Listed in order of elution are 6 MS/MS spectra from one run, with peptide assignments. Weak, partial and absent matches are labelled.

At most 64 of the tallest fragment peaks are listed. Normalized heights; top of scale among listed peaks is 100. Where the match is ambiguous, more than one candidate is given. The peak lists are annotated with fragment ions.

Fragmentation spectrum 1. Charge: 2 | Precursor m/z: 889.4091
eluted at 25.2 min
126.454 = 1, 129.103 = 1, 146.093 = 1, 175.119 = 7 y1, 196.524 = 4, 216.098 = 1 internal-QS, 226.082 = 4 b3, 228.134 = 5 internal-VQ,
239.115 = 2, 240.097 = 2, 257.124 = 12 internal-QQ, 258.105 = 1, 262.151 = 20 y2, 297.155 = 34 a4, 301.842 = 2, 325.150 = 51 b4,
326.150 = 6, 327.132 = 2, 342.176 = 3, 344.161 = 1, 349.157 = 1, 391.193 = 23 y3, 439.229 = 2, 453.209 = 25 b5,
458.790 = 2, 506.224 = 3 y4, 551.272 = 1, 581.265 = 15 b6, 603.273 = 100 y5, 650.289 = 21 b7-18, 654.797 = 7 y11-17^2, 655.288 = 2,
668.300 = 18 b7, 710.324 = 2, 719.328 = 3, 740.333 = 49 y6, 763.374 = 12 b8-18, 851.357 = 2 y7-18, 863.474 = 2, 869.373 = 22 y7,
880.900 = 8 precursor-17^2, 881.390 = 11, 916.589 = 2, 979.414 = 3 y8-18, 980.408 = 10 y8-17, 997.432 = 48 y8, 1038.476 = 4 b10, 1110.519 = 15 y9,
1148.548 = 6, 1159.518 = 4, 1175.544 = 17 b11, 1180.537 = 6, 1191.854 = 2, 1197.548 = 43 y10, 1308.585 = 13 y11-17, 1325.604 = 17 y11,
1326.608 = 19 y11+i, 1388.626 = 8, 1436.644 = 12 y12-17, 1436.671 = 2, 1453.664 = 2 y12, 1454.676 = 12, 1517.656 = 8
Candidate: AN[Ammonia-loss]GVQQSIQEHPDESR, 0.70

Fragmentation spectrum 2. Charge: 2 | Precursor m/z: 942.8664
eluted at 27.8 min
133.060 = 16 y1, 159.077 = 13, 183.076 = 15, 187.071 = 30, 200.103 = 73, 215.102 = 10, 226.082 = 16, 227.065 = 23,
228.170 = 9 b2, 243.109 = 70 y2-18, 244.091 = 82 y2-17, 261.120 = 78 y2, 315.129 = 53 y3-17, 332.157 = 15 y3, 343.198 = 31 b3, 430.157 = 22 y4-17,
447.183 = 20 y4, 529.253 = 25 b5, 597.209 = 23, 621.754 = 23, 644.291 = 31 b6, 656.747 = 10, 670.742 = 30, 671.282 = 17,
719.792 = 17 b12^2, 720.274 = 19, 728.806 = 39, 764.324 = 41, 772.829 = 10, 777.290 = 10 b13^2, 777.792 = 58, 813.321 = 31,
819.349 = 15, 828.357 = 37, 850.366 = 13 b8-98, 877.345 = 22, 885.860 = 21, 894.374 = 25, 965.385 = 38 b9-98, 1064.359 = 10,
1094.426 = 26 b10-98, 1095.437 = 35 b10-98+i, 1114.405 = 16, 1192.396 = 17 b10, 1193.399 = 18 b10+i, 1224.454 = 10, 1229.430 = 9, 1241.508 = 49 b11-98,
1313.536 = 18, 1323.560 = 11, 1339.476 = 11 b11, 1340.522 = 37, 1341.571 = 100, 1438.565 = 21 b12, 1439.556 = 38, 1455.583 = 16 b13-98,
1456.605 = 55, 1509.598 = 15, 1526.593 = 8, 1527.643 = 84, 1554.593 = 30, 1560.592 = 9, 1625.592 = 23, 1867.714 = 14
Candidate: KVDADDS[Phospho]HDEFVDAQN, 0.70

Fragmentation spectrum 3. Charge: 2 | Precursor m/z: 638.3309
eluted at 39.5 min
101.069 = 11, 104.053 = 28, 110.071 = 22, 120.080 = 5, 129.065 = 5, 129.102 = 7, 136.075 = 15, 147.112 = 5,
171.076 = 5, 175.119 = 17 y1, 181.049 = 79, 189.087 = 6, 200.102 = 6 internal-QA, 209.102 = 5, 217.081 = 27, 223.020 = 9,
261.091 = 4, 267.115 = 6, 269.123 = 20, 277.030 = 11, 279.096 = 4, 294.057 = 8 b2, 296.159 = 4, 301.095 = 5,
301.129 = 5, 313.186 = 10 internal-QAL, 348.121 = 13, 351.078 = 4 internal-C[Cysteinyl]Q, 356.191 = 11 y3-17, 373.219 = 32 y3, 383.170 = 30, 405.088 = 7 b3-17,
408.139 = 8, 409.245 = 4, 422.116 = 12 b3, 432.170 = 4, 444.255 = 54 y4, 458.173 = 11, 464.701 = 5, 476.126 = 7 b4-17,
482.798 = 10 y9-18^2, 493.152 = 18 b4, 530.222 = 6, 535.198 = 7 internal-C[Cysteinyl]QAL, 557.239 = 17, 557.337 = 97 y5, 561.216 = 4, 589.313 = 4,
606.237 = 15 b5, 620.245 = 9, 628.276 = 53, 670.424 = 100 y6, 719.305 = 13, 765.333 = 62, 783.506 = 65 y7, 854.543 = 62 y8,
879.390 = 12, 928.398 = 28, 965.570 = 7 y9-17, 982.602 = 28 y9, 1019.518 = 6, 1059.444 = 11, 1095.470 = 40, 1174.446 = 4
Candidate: AC[Cysteinyl]QALILAPTR, 0.90

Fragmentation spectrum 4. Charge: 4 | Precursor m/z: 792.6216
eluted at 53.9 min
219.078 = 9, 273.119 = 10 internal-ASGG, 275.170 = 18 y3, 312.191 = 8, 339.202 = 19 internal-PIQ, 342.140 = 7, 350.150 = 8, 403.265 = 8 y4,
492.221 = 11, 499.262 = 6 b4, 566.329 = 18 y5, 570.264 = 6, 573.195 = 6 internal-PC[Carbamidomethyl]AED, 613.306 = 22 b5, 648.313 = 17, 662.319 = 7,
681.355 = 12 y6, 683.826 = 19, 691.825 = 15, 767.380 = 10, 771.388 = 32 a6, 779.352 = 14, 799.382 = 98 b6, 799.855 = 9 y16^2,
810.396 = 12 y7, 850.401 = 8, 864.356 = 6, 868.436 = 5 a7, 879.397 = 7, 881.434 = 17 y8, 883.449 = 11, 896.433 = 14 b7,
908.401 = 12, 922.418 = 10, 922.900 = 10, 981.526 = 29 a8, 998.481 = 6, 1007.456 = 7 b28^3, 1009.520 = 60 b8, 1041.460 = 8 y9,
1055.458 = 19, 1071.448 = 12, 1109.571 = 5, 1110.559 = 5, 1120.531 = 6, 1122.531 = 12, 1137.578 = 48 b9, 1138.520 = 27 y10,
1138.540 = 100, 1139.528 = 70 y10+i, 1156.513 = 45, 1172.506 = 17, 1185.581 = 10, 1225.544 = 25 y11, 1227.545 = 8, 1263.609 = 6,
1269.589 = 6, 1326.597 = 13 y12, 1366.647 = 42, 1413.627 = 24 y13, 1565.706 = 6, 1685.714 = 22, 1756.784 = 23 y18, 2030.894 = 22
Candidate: DINRNWPIQWSASGGASTSPC[Carbamidomethyl]AEDYKGAK isolated at M+1, 0.99

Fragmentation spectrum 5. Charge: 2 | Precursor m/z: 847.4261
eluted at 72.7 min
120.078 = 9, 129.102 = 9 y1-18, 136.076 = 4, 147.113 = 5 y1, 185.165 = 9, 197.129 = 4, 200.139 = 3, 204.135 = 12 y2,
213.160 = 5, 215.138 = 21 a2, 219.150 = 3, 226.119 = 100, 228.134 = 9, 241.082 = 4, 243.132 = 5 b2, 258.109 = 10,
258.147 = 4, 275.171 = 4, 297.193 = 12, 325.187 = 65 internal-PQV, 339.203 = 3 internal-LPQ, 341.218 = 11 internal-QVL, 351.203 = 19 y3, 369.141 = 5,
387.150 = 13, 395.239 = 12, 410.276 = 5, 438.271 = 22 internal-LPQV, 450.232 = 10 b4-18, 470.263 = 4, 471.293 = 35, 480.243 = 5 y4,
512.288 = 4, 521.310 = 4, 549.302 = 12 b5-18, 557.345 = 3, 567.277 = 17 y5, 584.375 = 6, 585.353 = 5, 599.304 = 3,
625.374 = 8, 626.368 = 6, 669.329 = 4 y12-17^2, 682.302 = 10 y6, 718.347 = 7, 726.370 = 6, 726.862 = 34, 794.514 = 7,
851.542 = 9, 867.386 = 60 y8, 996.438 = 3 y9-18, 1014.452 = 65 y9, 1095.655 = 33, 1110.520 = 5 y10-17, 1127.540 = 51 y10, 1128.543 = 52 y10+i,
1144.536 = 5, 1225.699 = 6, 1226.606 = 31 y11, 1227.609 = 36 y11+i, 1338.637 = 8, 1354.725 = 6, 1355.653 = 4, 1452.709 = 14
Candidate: ELPQVLFGQDSEFGK, 0.99

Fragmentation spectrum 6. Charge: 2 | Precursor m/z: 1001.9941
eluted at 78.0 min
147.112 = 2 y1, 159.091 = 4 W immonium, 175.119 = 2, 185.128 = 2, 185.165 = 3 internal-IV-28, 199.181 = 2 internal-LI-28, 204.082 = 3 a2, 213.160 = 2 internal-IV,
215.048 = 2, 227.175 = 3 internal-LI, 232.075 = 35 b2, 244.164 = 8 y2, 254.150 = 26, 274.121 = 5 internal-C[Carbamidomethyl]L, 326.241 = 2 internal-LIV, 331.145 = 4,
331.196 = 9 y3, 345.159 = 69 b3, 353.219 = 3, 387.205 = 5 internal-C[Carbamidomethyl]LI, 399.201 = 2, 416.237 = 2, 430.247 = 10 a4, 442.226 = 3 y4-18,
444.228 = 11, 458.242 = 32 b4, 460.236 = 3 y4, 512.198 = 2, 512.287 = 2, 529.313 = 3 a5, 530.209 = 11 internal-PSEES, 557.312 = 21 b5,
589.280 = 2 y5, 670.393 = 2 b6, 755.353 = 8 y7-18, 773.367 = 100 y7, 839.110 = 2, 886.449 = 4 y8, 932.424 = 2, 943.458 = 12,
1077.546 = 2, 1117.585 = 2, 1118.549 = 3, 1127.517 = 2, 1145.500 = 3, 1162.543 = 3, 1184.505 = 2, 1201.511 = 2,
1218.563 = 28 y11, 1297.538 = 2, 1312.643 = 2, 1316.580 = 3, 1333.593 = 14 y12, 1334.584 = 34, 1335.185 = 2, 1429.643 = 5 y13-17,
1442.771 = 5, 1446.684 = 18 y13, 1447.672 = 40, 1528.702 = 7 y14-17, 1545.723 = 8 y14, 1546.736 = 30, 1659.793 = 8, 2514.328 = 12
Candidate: AC[Carbamidomethyl]LIVIDGW[Dioxidation]GIPSEESPK, 0.90

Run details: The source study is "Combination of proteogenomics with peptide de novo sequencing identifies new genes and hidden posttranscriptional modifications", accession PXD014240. Derived from Sordaria macrospora. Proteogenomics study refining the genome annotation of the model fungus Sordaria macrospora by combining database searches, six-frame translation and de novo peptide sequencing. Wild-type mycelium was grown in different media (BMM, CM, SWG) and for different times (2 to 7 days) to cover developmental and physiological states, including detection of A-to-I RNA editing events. Enzymatic digestion was performed using trypsin.